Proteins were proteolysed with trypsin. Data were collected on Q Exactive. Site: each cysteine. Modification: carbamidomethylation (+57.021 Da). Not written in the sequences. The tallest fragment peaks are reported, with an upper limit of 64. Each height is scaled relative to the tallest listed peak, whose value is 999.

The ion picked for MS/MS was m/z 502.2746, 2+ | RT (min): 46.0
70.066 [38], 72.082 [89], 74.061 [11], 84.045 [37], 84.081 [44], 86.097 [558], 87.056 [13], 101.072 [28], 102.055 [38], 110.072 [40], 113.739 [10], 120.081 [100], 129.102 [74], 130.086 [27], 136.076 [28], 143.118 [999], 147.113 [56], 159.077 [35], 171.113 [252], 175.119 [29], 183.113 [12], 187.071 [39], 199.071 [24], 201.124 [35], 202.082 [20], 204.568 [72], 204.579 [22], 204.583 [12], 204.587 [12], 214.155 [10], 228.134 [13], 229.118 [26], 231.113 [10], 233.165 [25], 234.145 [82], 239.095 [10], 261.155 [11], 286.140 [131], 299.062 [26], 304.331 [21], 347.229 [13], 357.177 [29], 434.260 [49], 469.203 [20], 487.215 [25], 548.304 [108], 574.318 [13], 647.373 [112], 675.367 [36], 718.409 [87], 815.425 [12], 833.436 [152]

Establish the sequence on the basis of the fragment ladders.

Neutral precursor mass: 1002.535 Da, from m/z 502.2746 at charge 2+.

y series read C-terminus first; origin at water plus a proton (19.018):
y1 147.113: +128.095 = K
y2 234.145: +87.032 = S
y3 347.229: +113.084 = L/I
y4 434.260: +87.031 = S
y5 548.304: +114.044 = N
y6 647.373: +99.069 = V
y7 718.409: +71.036 = A
y8 833.436: +115.027 = D
From the end of the y ladder to the whole peptide (MH+): 170.11 = a gap that may be A + V, or G + L/I (this step gives no order)

b series | from N-terminus | start H+ (1.007):
b2 171.113: +170.106 = a gap that may be A + V, or G + L/I (this step gives no order)
b3 286.140: +115.027 = D
b4 357.177: +71.037 = A

Together the steps give [170.106]DAVNSLSK, with each open stretch written as its mass. I and L are not distinguished.

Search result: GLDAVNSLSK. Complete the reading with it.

Gap 170.106 -> GL (170.106)
Total: 1002.535 Da calculated, 1002.535 Da from the precursor.

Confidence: 0.99
Peak assignments: imm(V) at 72.082 | imm(K-NH3) at 84.081 | imm(L/I) at 86.097 | imm(N) at 87.056 | y_1-H2O at 129.102 | y_1-NH3 at 130.086 | a_2 at 143.118 | y_1 at 147.113 | DA-CO internal at 159.077 | b_2 at 171.113 | SL-H2O internal at 183.113 | DA internal at 187.071 | SL internal at 201.124 | NS internal at 202.082 | LD internal at 229.118 | y_2 at 234.145 | b_3 at 286.140 | y_3 at 347.229 | b_4 at 357.177 | y_4 at 434.260 | y_5 at 548.304 | y_6 at 647.373 | y_7 at 718.409 | y_8-H2O at 815.425 | y_8 at 833.436